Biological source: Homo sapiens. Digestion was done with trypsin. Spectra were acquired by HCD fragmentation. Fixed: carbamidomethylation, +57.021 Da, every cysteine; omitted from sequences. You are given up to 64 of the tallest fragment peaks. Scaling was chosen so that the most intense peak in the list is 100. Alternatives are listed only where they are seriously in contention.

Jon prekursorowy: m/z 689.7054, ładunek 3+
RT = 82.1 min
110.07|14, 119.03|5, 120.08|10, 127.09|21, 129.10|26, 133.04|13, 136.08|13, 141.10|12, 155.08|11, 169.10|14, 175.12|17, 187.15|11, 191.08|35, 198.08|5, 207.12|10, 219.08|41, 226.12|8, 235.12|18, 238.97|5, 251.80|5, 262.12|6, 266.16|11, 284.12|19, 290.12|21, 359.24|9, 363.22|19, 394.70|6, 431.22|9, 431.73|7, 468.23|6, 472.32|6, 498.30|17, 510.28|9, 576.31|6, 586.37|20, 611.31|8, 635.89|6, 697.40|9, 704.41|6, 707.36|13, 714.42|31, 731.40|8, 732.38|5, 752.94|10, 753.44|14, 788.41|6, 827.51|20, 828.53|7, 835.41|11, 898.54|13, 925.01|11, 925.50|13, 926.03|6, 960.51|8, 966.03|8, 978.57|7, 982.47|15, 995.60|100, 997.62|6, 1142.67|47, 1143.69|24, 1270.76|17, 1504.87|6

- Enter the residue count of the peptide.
  Peptide length = 18 residues.

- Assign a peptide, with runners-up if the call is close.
  M(ox)AALCPHKFPAIQNLALR, probability 99%

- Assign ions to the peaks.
  995.60 y9
1142.67 y10
219.08 b2
191.08 a2
714.42 y6
290.12 b3
586.37 y5
827.51 y7
363.22 int. PHK
235.12 int. PH
498.30 y9(2+)
175.12 y1
1270.76 y11
753.44 y13(2+) 13C
169.10 int. PA
110.07 imm. H
133.04 imm. C(cam)
898.54 y8
141.10 int. PA-CO
266.16 int. HK
925.01 y16(2+)
155.08 b2-CH4SO
752.94 y13(2+)
120.08 imm. F
207.12 int. PH-CO
697.40 y6-NH3
359.24 y3
510.28 int. PHKF
226.12 b3-CH4SO
978.57 y9-NH3
472.32 y4
262.12 a3
635.89 y11(2+)
704.41 y12(2+)
1504.87 y13